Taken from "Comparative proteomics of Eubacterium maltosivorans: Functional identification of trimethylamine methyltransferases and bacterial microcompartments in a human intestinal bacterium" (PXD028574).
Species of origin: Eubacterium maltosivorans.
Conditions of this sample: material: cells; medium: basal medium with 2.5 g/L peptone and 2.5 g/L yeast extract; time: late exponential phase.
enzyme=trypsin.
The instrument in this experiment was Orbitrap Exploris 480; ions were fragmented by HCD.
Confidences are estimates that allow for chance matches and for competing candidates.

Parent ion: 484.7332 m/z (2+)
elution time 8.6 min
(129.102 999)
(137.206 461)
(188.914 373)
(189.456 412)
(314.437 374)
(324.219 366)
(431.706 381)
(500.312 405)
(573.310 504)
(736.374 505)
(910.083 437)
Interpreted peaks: 736.37 = y6; 573.31 = y5
Rank 1: MTYGQVNR [strong]
Mods: none
Monoisotopic mass: 967.4546 Da
Precursor mass error: -2.8 ppm
Share of listed intensity explained: 19%
Protein match: Ribonuclease R (rnr, A0A4P9CF07)
Protein positions: 370-377
Species: Eubacterium maltosivorans
Order not shown by the fragments: M1-T2, G4-R8